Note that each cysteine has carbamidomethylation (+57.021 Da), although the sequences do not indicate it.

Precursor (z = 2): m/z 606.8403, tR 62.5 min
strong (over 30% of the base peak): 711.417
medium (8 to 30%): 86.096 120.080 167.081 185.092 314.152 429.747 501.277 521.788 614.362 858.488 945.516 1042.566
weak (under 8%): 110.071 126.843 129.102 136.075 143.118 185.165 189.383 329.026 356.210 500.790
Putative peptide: VAPSFPLSAAPR
Conf.: very high
Lower-ranked matches: none
Precursor error: -0.2 ppm; Explained intensity: 82%; Backbone bonds with an ion: 6 of 11; Species: Toxoplasma gondii; Residues the ladder does not order: V1-A2, S8-R12
Assignments:
- y5, 501.277
- y6, 614.362
- y7, 711.417
- y7^2+, 356.210
- y8, 858.488
- y8^2+, 429.747
- y9, 945.516
- y10, 1042.566
- y10^2+, 521.788
- a2, 143.118
- int(PS-H2O), 167.081
- int(PS), 185.092
- imm L/I, 86.096
- imm F, 120.080

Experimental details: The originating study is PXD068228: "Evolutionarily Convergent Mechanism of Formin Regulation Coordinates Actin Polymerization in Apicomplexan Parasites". The biological source of the sample is Toxoplasma gondii ME49. The study asks how formin 1 (FRM1) in Toxoplasma gondii is positioned at the parasite apex and regulated during the switch from intracellular replication to motility. Proteins bound to beads, likely co-purifying with FRM1, were identified by mass spectrometry; this revealed a complex with a protein methyltransferase. Experimental condition: strain: ME49; extract: in-gel tryptic digest. The peptides result from digestion with trypsin. The mass spectrometer was Orbitrap Eclipse.